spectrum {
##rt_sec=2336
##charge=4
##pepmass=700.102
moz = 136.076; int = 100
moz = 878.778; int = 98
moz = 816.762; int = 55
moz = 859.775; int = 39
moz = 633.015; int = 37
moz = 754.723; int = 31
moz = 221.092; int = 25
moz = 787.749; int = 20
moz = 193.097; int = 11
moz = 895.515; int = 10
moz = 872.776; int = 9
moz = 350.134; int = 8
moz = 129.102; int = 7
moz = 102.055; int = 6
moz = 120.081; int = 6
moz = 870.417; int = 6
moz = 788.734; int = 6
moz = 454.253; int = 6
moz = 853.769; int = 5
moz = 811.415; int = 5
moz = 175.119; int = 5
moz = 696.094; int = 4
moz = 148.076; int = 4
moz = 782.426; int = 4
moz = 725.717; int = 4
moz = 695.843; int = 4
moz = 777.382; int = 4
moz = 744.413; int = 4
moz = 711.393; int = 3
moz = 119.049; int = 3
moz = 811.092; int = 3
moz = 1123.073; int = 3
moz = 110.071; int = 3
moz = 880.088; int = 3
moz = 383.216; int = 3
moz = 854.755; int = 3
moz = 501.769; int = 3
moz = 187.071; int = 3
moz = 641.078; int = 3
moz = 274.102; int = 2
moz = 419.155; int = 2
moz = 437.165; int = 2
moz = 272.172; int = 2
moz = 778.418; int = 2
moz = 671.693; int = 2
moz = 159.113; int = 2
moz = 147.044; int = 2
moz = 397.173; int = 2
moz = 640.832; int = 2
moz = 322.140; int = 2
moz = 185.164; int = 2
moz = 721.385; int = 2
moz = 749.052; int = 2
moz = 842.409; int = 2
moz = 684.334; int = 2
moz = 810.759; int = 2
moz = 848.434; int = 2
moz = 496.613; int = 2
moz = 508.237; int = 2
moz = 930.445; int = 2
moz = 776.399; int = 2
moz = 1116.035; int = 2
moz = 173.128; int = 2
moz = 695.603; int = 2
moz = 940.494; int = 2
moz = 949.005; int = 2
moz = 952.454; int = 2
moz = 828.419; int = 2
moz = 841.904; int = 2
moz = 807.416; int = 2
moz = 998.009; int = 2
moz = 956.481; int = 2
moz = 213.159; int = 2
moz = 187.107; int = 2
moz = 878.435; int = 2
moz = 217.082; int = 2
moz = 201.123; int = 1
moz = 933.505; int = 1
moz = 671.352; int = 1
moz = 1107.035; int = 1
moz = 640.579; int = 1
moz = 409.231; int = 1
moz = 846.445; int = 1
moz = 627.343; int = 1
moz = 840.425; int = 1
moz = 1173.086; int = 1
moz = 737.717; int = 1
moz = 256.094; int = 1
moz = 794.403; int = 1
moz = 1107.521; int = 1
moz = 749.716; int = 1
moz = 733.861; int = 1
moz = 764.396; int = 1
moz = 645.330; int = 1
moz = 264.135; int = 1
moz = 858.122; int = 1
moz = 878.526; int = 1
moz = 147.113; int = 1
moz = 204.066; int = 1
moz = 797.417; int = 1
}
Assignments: 175.119: y1, 383.216: y3, 454.253: y4, 711.393: y7, 782.426: y8, 895.515: y9, 721.385: y13++, 949.005: y16++, 633.015: y16+++, 671.352: y17+++, 725.717: y18+++, 754.723: y19+++, 787.749: y20+++, 816.762: y21+++, 859.775: y22+++, 878.778: y23+++, 221.092: b2, 350.134: b3, 437.165: b4, 1116.035: b19++, 940.494: y16-NH3++, 998.009: y17-NH3++, 1123.073: y19-NH3++, 419.155: b4-H2O, 1107.035: b19-H2O++, 1107.521: b19-NH3++, 193.097: a2, 322.140: a3, 695.603: precursor-H2O++++, 695.843: precursor-NH3++++, 159.113: int(SV-CO), 173.128: int(SI-CO), 187.071: int(GE), 187.107: int(SV), 201.123: int(SI), 217.082: int(ES), 256.094: int(GES-H2O), 274.102: int(GES), 102.055: immonium E, 110.071: immonium H, 120.081: immonium F, 136.076: immonium Y, 696.094: precursor-NH3++++ isotope
Leading candidate: YGESVSYDWRLFRQDIAGSIAHAR (very high)
Molecular formula: C125H185N37O37
Cleavages seen: 16 of 23
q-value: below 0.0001
Organism: Akkermansia muciniphila
Measured neutral mass: 2796.379 Da
Stretches of unproven order: W9-L11, F12-D15, G18-S19, H22-A23

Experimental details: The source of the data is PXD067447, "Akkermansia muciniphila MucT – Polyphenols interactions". The biological source of the sample is Akkermansia muciniphila ATCC BAA-835. Experimental condition: strain: MucT (ATCC BAA-835); material: cells; medium: basal medium; treatment: vehicle control; time: 12 h. Digestion: trypsin. Fragmentation was carried out by HCD, with Orbitrap Exploris 480 as the instrument.